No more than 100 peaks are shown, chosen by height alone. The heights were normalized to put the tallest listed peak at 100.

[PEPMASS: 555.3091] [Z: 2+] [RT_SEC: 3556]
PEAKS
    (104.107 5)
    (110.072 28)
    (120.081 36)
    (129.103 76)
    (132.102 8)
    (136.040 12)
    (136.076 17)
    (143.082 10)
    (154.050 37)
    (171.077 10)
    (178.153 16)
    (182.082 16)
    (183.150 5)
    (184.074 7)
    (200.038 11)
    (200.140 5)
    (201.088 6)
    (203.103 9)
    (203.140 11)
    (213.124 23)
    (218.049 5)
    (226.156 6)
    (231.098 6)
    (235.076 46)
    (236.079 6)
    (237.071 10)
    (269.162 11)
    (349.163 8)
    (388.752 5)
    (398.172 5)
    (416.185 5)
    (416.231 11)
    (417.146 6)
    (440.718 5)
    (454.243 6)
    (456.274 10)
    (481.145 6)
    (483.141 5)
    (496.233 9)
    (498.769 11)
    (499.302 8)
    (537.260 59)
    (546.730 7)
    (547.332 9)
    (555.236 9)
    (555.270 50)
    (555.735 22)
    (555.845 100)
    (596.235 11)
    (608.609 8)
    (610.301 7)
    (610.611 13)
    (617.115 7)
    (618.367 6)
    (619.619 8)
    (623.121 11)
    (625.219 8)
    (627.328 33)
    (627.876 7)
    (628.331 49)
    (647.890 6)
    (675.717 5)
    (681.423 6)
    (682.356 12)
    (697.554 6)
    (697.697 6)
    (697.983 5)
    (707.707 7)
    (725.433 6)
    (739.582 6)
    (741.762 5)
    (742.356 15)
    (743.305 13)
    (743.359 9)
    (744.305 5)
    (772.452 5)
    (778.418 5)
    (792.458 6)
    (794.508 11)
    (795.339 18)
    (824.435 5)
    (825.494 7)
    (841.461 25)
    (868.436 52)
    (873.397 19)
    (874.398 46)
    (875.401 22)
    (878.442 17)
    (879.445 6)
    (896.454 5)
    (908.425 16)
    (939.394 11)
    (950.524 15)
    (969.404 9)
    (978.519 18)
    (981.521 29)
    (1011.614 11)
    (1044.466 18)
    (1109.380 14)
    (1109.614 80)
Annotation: 132.10 (y1 +I), 269.16 (y2 +H), 454.24 (y4 +NA), 682.36 (y6 +DI), 868.44 (y7 +W), 981.52 (y8 +L), 841.46 (b7), 978.52 (b8 +H), 824.44 (b7-17), 950.52 (a8), 1109.61 (precursor), 110.07 (immonium H)
First choice: KLWDINAHI [0.90]
Elemental formula: C52H80N14O13; Error: +0.6 ppm; Backbone bonds with an ion: 6 of 8; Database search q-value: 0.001; Protein match: Polycomb group RING finger protein 3 (PCGF3, Q3KNV8); Position in protein: 7-15; Neutral mass: 1108.604 Da; Order not shown by the fragments: D4-I5, N6-A7
Likely co-fragmented peptide: SM(+15.99)MDPNHFL (2+, m/z 554.23): 235.08 (b2), 416.23 (y3), 481.15 (b4), 627.33 (y5), 742.36 (y6), 873.40 (y7)

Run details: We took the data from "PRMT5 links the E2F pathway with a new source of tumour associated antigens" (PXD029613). The sample material stems from Homo sapiens. Immunopeptidomics of HLA class I peptides from HCT116 colon cancer cells treated with the PRMT5 inhibitor T1-44 or DMSO vehicle. The aim is to find retained-intron-derived peptides presented on MHC class I after PRMT5 inhibition. Sample conditions: strain: HCT116; material: colon cancer cells. There was no protease digestion in this experiment. The instrument used was Orbitrap Fusion Lumos.